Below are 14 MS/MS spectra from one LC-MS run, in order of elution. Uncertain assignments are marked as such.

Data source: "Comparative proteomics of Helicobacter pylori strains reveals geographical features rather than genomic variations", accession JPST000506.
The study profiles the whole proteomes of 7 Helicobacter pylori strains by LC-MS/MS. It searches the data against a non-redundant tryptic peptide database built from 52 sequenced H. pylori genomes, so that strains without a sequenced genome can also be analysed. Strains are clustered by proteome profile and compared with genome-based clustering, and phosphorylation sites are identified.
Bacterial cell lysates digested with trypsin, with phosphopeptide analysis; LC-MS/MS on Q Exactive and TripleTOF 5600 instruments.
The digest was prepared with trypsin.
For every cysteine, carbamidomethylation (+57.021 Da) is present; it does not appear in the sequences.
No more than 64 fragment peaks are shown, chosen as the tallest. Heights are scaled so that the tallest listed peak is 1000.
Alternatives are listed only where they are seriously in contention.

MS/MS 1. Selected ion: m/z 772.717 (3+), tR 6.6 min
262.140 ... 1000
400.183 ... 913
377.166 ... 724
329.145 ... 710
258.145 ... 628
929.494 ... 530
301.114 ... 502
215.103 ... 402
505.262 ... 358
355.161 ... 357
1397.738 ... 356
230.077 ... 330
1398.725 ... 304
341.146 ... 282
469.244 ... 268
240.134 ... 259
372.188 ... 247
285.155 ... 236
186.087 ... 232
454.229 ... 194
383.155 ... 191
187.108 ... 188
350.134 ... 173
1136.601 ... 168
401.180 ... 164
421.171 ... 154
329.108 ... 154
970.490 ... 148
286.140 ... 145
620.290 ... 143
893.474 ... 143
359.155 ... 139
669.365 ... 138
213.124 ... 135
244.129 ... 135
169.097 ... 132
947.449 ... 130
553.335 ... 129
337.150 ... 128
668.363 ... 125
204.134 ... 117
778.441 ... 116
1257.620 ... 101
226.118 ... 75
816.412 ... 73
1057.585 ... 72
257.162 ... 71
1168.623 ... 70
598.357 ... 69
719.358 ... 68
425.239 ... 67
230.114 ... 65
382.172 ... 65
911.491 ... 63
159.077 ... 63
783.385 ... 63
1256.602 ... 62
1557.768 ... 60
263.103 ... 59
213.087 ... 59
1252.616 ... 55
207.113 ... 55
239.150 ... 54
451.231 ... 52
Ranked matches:
1. VDNAVASFDPDQKPIVDKDDK (0.99)
Chemical formula: C100H158N26O37 | Calculated monoisotopic mass: 2315.1281 Da | Protein: Cag pathogenicity island protein 26 (cagA, A0A2Z5W9U8) | Position in protein: 37-57 | Protein's organism: Helicobacter pylori
Peaks accounted for: 159.077 is int AS, 186.087 is int NA, 187.108 is a2, 213.087 is int DP, 215.103 is b2, 230.077 is int DN, 240.134 is int VAS-H2O, 244.129 is y2-H2O, 257.162 is int QK, 258.145 is int VAS, 262.140 is y2, 263.103 is int FD, 285.155 is int NAV, 301.114 is int DNA, 329.145 is b3, 341.146 is int PDQ, 350.134 is int SFD, 359.155 is y3-H2O, 372.188 is a4, 377.166 is y3, 382.172 is b4-H2O, 383.155 is b4-NH3, 400.183 is b4, 421.171 is int ASFD, 425.239 is int PIVD, 469.244 is int PDQK, 505.262 is y4, 553.335 is int PIVDK, 620.290 is y5, 668.363 is int PIVDKD, 719.358 is y6, 911.491 is y8-H2O, 929.494 is y8, 970.490 is b18²⁺, 1057.585 is y9, 1168.623 is y10-NH3, 1397.738 is y12

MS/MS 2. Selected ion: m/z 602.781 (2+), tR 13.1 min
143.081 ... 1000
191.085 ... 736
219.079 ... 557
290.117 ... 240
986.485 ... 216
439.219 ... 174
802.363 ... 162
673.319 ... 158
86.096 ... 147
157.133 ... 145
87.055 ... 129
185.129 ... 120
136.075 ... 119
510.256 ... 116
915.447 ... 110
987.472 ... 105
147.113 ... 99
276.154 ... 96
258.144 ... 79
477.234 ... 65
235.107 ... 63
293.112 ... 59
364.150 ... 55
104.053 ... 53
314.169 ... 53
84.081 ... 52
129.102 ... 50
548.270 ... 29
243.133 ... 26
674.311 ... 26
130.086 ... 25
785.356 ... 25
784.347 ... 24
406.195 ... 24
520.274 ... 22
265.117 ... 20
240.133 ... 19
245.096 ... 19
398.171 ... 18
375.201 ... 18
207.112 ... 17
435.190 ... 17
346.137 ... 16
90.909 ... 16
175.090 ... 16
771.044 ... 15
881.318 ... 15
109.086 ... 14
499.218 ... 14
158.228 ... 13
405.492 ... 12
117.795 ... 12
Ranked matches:
1. SMALEYAYEK (0.99)
Chemical formula: C54H81N11O18S | Calculated monoisotopic mass: 1203.5482 Da | Protein: Protein GrpE (grpE, P55970) | Position in protein: 76-85 | Protein's organism: Helicobacter pylori
Peaks accounted for: 84.081 is immonium K-NH3, 86.096 is immonium L/I, 104.053 is immonium M, 129.102 is y1-H2O, 130.086 is y1-NH3, 136.075 is immonium Y, 147.113 is y1, 157.133 is int AL-CO, 185.129 is int AL, 191.085 is a2, 207.112 is int YA-CO, 219.079 is b2, 235.107 is int YA, 243.133 is int LE, 258.144 is y2-H2O, 265.117 is int EY-CO, 276.154 is y2, 290.117 is b3, 293.112 is int EY, 314.169 is int ALE, 346.137 is int EYA-H2O, 364.150 is int EYA, 398.171 is int YAY, 406.195 is int LEY, 439.219 is y3, 477.234 is int ALEY, 510.256 is y4, 673.319 is y5, 784.347 is y6-H2O, 785.356 is y6-H2O+i, 802.363 is y6, 915.447 is y7, 986.485 is y8

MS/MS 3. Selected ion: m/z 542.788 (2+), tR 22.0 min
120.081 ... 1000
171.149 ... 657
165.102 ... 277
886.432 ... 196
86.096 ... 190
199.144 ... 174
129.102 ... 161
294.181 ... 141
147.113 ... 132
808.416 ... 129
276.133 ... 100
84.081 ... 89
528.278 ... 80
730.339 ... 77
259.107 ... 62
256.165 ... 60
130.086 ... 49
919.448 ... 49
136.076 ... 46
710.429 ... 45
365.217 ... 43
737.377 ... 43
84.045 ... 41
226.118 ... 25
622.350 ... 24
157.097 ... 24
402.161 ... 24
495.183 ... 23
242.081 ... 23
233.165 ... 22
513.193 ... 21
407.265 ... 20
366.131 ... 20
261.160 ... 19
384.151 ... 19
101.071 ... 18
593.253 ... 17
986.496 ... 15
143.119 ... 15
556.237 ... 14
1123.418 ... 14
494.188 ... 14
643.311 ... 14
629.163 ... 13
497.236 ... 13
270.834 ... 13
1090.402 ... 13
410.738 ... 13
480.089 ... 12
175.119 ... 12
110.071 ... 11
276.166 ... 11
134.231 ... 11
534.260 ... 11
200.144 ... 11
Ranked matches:
1. VVGVSDYAFK (0.99)
Chemical formula: C51H77N11O15 | Calculated monoisotopic mass: 1083.5601 Da
Peaks accounted for: 84.081 is immonium K-NH3, 120.081 is immonium F, 129.102 is y1-H2O, 130.086 is y1-NH3, 136.076 is immonium Y, 147.113 is y1, 157.097 is int VG, 171.149 is a2, 199.144 is b2, 256.165 is b3, 294.181 is y2, 365.217 is y3, 366.131 is int SDY, 528.278 is y4, 643.311 is y5, 730.339 is y6, 886.432 is y8

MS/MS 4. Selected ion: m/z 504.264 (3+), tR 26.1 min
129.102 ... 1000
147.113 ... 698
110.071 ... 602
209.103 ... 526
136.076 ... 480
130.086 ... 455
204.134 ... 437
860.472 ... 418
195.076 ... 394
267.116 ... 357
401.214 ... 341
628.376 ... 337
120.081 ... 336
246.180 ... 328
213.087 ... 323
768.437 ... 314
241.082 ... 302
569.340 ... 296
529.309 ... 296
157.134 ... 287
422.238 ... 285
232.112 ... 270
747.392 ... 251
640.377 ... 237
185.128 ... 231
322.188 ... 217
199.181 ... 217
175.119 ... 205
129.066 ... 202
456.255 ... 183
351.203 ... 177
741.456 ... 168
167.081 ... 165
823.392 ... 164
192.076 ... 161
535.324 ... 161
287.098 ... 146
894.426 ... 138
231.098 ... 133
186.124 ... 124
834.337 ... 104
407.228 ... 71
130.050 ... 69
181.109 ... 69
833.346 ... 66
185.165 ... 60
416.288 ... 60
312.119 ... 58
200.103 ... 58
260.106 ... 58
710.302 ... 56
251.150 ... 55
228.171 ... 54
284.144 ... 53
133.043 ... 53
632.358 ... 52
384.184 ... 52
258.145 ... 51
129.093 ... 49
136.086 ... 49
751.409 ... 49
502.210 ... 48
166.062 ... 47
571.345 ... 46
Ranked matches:
1. EEALAHLDESGIVK (0.90)
Chemical formula: C65H107N17O24 | Calculated monoisotopic mass: 1509.7675 Da | Protein: Bifunctional DNA-directed RNA polymerase subunit beta-beta' (rpoBC, O25806) | Position in protein: 869-882 | Protein's organism: Helicobacter pylori
Peaks accounted for: 110.071 is immonium H, 129.102 is y1-H2O, 130.086 is y1-NH3, 147.113 is y1, 228.171 is y2-H2O, 231.098 is a2, 241.082 is b2-H2O, 246.180 is y2, 258.145 is int SGI, 312.119 is b3-H2O, 322.188 is int LAH, 416.288 is y4, 632.358 is y6, 747.392 is y7, 860.472 is y8
Probable co-eluting peptide: RLDALAQIVKPER (3+), giving 175.119 is y1, 401.214 is y3, 456.255 is b4, 529.309 is y4, 569.340 is b5, 628.376 is y5, 640.377 is b6, 768.437 is b7

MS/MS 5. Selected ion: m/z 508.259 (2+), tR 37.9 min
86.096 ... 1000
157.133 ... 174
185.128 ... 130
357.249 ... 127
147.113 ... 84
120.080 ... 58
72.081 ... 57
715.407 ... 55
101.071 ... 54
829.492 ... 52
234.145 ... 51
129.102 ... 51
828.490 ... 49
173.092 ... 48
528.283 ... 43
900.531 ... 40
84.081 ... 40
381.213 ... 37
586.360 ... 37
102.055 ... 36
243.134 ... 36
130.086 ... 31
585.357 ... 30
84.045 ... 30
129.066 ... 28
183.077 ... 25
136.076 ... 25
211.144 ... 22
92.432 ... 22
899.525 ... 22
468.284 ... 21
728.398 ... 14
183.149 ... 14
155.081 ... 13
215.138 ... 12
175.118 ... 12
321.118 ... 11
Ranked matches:
1. EASSLFFSK (0.99)
Chemical formula: C47H70N10O15 | Calculated monoisotopic mass: 1014.5022 Da | Protein: DNA repair protein RadA (radA, P56148) | Position in protein: 277-285 | Protein's organism: Helicobacter pylori
Peaks accounted for: 84.045 is immonium E-H2O, 84.081 is immonium K-NH3, 86.096 is immonium L/I, 102.055 is a1, 120.080 is immonium F, 129.102 is y1-H2O, 130.086 is y1-NH3, 147.113 is y1, 173.092 is a2, 183.077 is b2-H2O, 234.145 is y2, 381.213 is y3, 528.283 is y4, 728.398 is y6

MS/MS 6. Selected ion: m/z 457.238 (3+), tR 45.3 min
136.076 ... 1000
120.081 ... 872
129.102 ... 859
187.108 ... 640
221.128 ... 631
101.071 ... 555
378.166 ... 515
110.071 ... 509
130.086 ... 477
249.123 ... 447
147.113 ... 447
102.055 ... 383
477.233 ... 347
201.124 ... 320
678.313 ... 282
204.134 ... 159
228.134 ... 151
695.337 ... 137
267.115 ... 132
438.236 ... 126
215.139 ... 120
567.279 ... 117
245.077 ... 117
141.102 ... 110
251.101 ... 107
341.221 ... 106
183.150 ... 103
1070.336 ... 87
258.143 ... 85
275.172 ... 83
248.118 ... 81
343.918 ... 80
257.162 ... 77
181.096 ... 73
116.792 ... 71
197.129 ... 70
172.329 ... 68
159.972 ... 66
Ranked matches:
1. TFEVVVQEYQK (0.99)
Chemical formula: C63H96N14O20 | Calculated monoisotopic mass: 1368.6925 Da | Protein: Large ribosomal subunit protein bL25 (rplY, P56078) | Position in protein: 65-75 | Protein's organism: Helicobacter pylori
Peaks accounted for: 101.071 is immonium Q, 102.055 is immonium E, 120.081 is immonium F, 129.102 is y1-H2O, 130.086 is y1-NH3, 136.076 is immonium Y, 147.113 is y1, 221.128 is a2, 228.134 is int VQ, 249.123 is b2, 257.162 is y2-H2O, 258.143 is y2-NH3, 275.172 is y2, 378.166 is b3, 438.236 is y3, 477.233 is b4, 567.279 is y4, 678.313 is y5-NH3, 695.337 is y5

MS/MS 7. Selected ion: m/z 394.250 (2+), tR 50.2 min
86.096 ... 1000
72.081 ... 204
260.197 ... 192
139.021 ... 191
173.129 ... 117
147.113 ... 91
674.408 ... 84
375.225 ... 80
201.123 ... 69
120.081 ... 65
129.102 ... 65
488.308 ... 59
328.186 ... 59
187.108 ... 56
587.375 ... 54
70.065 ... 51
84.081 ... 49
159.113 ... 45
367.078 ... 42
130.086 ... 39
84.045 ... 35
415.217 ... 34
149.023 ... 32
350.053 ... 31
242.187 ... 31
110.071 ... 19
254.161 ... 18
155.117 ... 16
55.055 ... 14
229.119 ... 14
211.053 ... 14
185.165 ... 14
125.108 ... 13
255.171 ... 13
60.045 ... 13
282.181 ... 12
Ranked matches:
1. LSVLDLK (0.99)
Chemical formula: C36H66N8O11 | Calculated monoisotopic mass: 786.4851 Da
Peaks accounted for: 60.045 is immonium S, 72.081 is immonium V, 84.081 is immonium K-NH3, 86.096 is immonium L/I, 129.102 is y1-H2O, 130.086 is y1-NH3, 147.113 is y1, 159.113 is int SV-CO, 173.129 is a2, 187.108 is int SV, 201.123 is b2, 229.119 is int LD, 242.187 is y2-H2O, 260.197 is y2, 282.181 is b3-H2O, 328.186 is int VLD, 375.225 is y3, 415.217 is int SVLD, 488.308 is y4, 587.375 is y5, 674.408 is y6

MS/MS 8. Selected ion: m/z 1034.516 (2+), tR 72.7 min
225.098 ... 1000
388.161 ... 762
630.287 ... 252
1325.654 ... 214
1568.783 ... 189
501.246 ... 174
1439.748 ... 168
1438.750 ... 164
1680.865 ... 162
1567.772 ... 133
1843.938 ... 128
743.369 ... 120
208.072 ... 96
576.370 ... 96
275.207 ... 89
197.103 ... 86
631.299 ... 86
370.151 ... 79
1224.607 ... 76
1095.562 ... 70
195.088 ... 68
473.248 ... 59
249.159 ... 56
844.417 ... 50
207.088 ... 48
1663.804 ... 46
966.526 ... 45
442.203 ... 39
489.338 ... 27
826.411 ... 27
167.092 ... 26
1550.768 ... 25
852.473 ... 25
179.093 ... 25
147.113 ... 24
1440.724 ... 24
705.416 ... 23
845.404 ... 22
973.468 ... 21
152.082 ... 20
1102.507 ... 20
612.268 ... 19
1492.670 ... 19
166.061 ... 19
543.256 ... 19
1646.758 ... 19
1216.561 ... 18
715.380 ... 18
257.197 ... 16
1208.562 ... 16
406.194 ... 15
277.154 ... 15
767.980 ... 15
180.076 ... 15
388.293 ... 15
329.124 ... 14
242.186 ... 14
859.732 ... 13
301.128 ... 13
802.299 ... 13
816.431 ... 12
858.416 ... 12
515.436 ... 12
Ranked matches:
1. SHYIELTEENFESTIKK (0.99)
Chemical formula: C92H142N22O32 | Calculated monoisotopic mass: 2067.0161 Da | Protein: Thioredoxin (trxA, P66928) | Position in protein: 2-18 | Protein's organism: Helicobacter pylori
Peaks accounted for: 147.113 is y1, 197.103 is a2, 207.088 is b2-H2O, 225.098 is b2, 242.186 is int IK, 249.159 is int YI-CO, 257.197 is y2-H2O, 275.207 is y2, 277.154 is int YI, 301.128 is int HY, 370.151 is b3-H2O, 388.161 is b3, 388.293 is y3, 406.194 is int YIE, 473.248 is a4, 489.338 is y4, 501.246 is b4, 543.256 is int HYIE, 576.370 is y5, 612.268 is b5-H2O, 630.287 is b5, 705.416 is y6, 715.380 is a6, 743.369 is b6, 826.411 is b7-H2O, 844.417 is b7, 852.473 is y7, 966.526 is y8, 973.468 is b8, 1095.562 is y9, 1102.507 is b9, 1216.561 is b10, 1224.607 is y10, 1325.654 is y11, 1438.750 is y12, 1439.748 is y12+i, 1492.670 is b12, 1550.768 is y13-NH3, 1567.772 is y13, 1568.783 is y13+i, 1680.865 is y14, 1843.938 is y15

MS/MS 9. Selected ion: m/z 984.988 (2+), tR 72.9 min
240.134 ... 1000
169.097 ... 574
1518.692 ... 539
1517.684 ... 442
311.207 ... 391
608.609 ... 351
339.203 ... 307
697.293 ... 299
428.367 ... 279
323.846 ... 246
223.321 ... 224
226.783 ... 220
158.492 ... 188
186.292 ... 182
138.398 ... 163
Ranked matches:
1. APAVLGNNEVDEHFELSK (0.60)
2. another sequence or form (0.40)
Peaks accounted for: 169.097 is b2, 240.134 is b3, 311.207 is a4, 339.203 is b4, 1517.684 is y13, 1518.692 is y13+i

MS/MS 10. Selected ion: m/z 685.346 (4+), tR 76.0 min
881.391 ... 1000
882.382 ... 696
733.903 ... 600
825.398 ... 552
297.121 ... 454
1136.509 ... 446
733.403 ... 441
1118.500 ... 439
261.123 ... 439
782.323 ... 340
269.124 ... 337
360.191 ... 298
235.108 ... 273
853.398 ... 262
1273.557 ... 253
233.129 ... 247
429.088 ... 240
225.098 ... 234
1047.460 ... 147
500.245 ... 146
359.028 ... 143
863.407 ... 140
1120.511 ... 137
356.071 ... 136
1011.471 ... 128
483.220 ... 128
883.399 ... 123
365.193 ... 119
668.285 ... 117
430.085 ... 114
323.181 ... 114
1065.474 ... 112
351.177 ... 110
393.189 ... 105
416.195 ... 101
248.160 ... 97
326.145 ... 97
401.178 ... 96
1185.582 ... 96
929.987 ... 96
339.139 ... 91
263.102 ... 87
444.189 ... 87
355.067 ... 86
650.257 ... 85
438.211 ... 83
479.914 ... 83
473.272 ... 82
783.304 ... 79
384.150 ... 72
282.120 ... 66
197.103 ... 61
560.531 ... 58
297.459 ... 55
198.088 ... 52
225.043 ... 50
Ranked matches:
1. (-17.03)-QGGAFSHGGVPSAHPYVLLNYTGNRR (0.90)
Chemical formula: C122H180N38O35 | Calculated monoisotopic mass: 2737.3473 Da
Peaks accounted for: 198.088 is a3, 269.124 is a4, 282.120 is int SHG, 297.121 is b4, 339.139 is int SHGG, 351.177 is int HGGV, 360.191 is int PYV, 393.189 is int PSAH, 416.195 is a5, 444.189 is b5, 650.257 is b7-H2O, 668.285 is b7, 733.403 is y12²⁺, 733.903 is y12²⁺+i, 782.323 is b9, 853.398 is a10, 863.407 is y7-NH3, 881.391 is b10, 1047.460 is b12-H2O, 1065.474 is b12, 1118.500 is b13-H2O, 1136.509 is b13, 1273.557 is b14

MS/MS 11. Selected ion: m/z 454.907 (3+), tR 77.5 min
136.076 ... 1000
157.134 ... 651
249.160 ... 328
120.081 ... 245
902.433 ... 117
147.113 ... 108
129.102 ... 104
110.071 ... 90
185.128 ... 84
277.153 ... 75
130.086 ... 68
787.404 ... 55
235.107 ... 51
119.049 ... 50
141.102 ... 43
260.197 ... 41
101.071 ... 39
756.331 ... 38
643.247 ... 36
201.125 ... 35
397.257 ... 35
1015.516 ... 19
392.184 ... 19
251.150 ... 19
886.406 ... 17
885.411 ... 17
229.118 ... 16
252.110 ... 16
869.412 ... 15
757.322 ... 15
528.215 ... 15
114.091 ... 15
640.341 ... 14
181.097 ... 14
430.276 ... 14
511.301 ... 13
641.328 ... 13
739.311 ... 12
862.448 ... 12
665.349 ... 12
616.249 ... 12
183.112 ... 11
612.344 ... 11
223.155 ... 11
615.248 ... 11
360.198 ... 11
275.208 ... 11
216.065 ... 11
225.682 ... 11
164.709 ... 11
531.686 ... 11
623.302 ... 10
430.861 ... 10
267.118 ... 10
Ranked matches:
1. AIYLDFENHIK (0.99)
Chemical formula: C64H95N15O18 | Calculated monoisotopic mass: 1361.6980 Da | Protein: Acetyl-coenzyme A carboxylase carboxyl transferase subunit alpha (accA, Q9ZLS3) | Position in protein: 2-12 | Protein's organism: Helicobacter pylori
Peaks accounted for: 110.071 is immonium H, 120.081 is immonium F, 129.102 is y1-H2O, 130.086 is y1-NH3, 136.076 is immonium Y, 147.113 is y1, 157.134 is a2, 185.128 is b2, 201.125 is int LD-CO, 223.155 is int HI-CO, 229.118 is int LD, 249.160 is int IY-CO, 251.150 is int HI, 252.110 is int NH, 260.197 is y2, 277.153 is int IY, 392.184 is int YLD, 397.257 is y3, 511.301 is y4, 640.341 is y5, 787.404 is y6, 885.411 is y7-NH3, 886.406 is y7-NH3+i, 902.433 is y7, 1015.516 is y8

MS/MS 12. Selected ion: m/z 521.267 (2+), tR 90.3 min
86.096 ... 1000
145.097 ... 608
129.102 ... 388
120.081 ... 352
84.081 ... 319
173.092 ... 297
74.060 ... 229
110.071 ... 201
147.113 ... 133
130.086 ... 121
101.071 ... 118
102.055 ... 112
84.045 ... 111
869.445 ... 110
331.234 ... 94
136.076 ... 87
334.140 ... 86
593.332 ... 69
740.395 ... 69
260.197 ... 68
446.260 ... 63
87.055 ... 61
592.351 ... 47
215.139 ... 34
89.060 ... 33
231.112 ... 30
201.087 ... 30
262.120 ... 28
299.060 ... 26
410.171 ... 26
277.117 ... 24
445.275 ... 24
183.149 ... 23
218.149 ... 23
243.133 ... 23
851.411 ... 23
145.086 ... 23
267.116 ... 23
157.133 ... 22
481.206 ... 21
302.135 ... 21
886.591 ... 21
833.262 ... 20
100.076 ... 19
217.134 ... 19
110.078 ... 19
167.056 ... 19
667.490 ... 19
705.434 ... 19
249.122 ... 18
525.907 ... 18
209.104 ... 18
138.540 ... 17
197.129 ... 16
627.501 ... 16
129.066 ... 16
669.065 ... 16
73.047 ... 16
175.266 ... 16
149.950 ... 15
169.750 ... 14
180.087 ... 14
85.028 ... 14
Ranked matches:
1. TAEFFDALK (0.99)
Chemical formula: C49H72N10O15 | Calculated monoisotopic mass: 1040.5179 Da
Peaks accounted for: 74.060 is a1, 84.045 is immonium E-H2O, 84.081 is immonium K-NH3, 86.096 is immonium L/I, 102.055 is immonium E, 120.081 is immonium F, 129.102 is y1-H2O, 130.086 is y1-NH3, 145.097 is a2, 147.113 is y1, 173.092 is b2, 201.087 is int AE, 249.122 is int EF-CO, 260.197 is y2, 277.117 is int EF, 302.135 is b3, 331.234 is y3, 334.140 is int FDA, 410.171 is int FFD, 446.260 is y4, 481.206 is int FFDA, 593.332 is y5, 740.395 is y6, 869.445 is y7

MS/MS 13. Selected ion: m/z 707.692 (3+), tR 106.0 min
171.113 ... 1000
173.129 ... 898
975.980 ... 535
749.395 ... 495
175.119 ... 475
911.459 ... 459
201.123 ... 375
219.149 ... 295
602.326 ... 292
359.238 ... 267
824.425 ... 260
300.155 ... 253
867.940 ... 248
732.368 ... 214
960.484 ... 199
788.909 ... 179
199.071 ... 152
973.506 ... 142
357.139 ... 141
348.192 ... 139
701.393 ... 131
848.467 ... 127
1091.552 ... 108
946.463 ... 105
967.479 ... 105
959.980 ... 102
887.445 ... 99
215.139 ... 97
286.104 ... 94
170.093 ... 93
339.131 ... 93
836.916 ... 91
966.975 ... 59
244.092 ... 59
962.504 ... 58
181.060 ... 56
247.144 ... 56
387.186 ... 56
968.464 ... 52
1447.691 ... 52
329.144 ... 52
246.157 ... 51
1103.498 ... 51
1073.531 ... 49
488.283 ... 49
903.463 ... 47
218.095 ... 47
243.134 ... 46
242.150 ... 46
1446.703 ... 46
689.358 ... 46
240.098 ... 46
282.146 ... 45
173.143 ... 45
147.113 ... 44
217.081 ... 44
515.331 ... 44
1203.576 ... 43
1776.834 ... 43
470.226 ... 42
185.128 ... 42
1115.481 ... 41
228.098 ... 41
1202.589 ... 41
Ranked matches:
1. GIESSALSERENVFNEIAR (0.99)
Chemical formula: C89H145N27O33 | Calculated monoisotopic mass: 2120.0498 Da | Protein: Polyribonucleotide nucleotidyltransferase (pnp, O25812) | Position in protein: 260-278 | Protein's organism: Helicobacter pylori
Peaks accounted for: 171.113 is b2, 173.129 is int LS-CO, 175.119 is y1, 185.128 is int AL, 199.071 is int ES-H2O, 201.123 is int LS, 215.139 is int IE-CO, 217.081 is int ES, 219.149 is int VF-CO, 243.134 is int IE, 244.092 is int EN, 246.157 is y2, 247.144 is int VF, 282.146 is b3-H2O, 300.155 is b3, 359.238 is y3, 387.186 is b4, 488.283 is y4, 602.326 is y5, 732.368 is y12²⁺, 749.395 is y6, 788.909 is y13²⁺, 824.425 is y14²⁺, 848.467 is y7, 867.940 is y15²⁺, 911.459 is y16²⁺, 962.504 is y8, 966.975 is y17-H2O²⁺, 967.479 is y17-H2O²⁺+i, 975.980 is y17²⁺, 1073.531 is y9-H2O, 1091.552 is y9, 1446.703 is y12-NH3

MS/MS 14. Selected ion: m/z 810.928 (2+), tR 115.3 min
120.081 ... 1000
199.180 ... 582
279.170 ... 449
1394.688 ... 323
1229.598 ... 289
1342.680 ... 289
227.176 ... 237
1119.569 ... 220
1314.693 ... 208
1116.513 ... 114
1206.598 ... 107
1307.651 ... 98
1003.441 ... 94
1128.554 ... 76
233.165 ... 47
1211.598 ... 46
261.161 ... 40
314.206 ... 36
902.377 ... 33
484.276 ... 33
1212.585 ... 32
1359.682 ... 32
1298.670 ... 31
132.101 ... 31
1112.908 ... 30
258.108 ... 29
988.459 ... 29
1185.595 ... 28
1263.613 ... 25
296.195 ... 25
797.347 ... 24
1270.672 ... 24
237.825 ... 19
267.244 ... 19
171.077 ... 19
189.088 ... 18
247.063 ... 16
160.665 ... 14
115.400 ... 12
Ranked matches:
1. LISTSPEREDTIFL (0.99)
Chemical formula: C72H117N17O25 | Calculated monoisotopic mass: 1619.8407 Da | Protein: Adenylosuccinate synthetase (purA, P56137) | Position in protein: 398-411 | Protein's organism: Helicobacter pylori
Peaks accounted for: 120.081 is immonium F, 132.101 is y1, 171.077 is int ST-H2O, 189.088 is int ST, 199.180 is a2, 227.176 is b2, 261.161 is y2-H2O, 279.170 is y2, 296.195 is b3-H2O, 314.206 is b3, 484.276 is b5-H2O, 1119.569 is y9, 1128.554 is b10, 1206.598 is y10, 1211.598 is b11-H2O, 1212.585 is b11-NH3, 1229.598 is b11, 1307.651 is y11, 1314.693 is a12, 1342.680 is b12, 1394.688 is y12